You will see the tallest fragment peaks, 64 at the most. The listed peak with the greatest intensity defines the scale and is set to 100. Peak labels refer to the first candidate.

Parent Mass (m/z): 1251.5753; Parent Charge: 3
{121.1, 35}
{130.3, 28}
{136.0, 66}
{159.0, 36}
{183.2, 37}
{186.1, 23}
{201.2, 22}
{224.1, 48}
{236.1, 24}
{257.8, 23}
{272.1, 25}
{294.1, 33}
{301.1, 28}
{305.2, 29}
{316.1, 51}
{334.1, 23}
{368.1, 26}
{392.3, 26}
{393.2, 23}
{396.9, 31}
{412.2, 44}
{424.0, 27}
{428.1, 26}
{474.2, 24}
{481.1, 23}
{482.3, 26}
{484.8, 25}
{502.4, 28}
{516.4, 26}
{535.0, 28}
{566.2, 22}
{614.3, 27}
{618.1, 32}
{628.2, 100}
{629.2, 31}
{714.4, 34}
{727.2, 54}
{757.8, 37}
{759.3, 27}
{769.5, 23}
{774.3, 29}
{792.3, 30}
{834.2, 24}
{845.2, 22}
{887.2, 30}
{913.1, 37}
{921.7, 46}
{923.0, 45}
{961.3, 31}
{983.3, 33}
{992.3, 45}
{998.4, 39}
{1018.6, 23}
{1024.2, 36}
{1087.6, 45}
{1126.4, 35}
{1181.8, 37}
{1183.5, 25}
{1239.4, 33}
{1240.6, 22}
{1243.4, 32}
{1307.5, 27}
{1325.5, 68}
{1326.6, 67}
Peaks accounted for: none
Proposed sequence: unknown
Precursor neutral mass: 3751.704 Da

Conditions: The sample originates from Mus musculus. Mass spectrometer: Orbitrap Fusion Lumos. Fragment masses are of low resolution, good to about 0.5 m/z.